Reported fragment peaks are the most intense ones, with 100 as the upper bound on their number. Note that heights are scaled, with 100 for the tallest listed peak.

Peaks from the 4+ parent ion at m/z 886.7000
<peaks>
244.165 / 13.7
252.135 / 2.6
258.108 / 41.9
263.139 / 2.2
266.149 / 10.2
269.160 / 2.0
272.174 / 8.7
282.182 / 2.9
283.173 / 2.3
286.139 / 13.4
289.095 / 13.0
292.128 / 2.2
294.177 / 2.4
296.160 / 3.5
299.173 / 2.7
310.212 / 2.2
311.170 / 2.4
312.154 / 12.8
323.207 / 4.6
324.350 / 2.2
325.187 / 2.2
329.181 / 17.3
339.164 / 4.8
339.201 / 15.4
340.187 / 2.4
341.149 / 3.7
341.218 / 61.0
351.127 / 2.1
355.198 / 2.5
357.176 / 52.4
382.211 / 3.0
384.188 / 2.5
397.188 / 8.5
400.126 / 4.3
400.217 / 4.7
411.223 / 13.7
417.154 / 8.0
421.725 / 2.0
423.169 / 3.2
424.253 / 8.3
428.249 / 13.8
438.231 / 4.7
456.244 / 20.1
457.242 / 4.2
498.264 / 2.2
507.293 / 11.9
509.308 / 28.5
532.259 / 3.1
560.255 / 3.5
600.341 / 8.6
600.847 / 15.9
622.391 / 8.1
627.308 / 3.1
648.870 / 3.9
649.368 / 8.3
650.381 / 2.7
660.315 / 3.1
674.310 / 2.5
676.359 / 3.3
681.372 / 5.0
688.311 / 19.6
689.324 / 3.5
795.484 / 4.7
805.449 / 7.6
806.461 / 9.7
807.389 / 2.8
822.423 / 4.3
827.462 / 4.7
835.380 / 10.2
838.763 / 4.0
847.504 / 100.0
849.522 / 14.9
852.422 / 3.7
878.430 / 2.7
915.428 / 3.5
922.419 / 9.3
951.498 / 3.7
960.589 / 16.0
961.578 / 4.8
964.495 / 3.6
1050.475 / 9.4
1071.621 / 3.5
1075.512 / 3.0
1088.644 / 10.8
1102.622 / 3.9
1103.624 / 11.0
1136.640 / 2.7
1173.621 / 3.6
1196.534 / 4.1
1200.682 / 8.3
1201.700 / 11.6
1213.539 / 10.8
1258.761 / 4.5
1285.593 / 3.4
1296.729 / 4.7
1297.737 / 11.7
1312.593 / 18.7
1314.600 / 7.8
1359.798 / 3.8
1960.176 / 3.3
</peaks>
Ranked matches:
- AGEVVPPAMYQFSQYVC(+57.02)QQTGLQIPQLPAPPK picked at isotope +1 (75%)
- AGEVVPPAMYQFSQ(+0.98)YVC(+57.02)QQTGLQIPQLPAPPK (10%)
- AGEVVPPAMYQ(+0.98)FSQYVC(+57.02)QQTGLQIPQLPAPPK (5%)
- anything else (10%)
From protein: MICOS complex subunit MIC13 (MICOS13, Q5XKP0) | Protein's organism: Homo sapiens | Observed mass: 3542.771 Da (M+1 peak)
Peak assignments (best match):
mz,ion
244.165,y2
258.108,b3
263.139,int YV
266.149,int PPA
282.182,int LPA
286.139,int GEV
289.095,int C(+57.02)Q
292.128,int YQ
299.173,int GLQ
323.207,y3-H2O
329.181,a4
339.164,b4-H2O
339.201,int QIP
341.218,y3
357.176,b4
397.188,int PPAM
400.217,int QTGL
417.154,int C(+57.02)QQ
423.169,int MYQ
424.253,y8++
428.249,a5
438.231,b5-H2O
456.244,b5
507.293,int PQLPA
509.308,y5
560.255,int PPAMY
622.391,y6
688.311,int PPAMYQ
847.504,y8
852.422,b9
960.589,y9
1071.621,y10-NH3
1088.644,y10
1258.761,y12
1359.798,y13

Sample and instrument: The sample originates from Homo sapiens. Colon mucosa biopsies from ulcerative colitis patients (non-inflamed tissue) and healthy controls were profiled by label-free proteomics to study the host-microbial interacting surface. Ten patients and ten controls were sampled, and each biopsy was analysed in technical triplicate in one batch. Recorded for this sample: material: colon mucosa biopsy (sigmoid); clinical group: healthy control; method: nanoLC C18, Q Exactive Plus, positive DDA, label-free. Digestion of the proteins employed trypsin. Precursors were fragmented using HCD.